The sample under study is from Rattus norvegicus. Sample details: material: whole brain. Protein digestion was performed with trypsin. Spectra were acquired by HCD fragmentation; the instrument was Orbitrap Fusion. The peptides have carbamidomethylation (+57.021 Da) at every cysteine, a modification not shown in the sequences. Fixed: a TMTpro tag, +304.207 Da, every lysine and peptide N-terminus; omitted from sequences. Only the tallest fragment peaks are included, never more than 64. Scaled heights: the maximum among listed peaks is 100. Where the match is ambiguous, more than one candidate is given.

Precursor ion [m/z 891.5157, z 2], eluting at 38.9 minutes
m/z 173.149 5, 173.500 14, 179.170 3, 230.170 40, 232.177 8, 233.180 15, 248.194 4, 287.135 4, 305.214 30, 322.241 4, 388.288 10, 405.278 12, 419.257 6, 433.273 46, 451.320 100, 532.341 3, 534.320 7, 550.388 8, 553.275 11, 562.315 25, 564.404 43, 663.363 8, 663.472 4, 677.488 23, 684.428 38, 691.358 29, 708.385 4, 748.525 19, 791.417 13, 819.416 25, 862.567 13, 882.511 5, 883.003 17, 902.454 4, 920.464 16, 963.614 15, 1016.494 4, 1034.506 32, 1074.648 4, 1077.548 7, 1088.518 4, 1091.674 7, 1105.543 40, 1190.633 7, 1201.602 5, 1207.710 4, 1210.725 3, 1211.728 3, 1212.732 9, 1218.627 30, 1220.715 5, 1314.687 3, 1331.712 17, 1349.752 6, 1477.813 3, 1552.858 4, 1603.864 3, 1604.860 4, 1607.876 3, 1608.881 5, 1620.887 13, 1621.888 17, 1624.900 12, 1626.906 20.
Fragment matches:
287.14: internal-TNA
305.21: whole tag
405.28: a1
433.27: b1
451.32: y1
534.32: a2
562.32: b2
564.40: y2
663.36: a3
677.49: y3
691.36: b3
748.53: y4
791.42: a4
819.42: b4
862.57: y5
882.51: parent-H2O++
883.00: parent-NH3++
902.45: b5-H2O
920.46: b5
963.61: y6
1016.49: b6-H2O
1034.51: b6
1074.65: y7-NH3
1077.55: a7
1088.52: b7-NH3
1091.67: y7
1105.54: b7
1190.63: a8
1201.60: b8-NH3
1218.63: b8
1220.72: y8
1314.69: b9-NH3
1331.71: b9
1349.75: y9
What it could be:
- QEEQTNALLK	99%
Bond coverage: 9 of 9
Order not fixed by the main ion series: none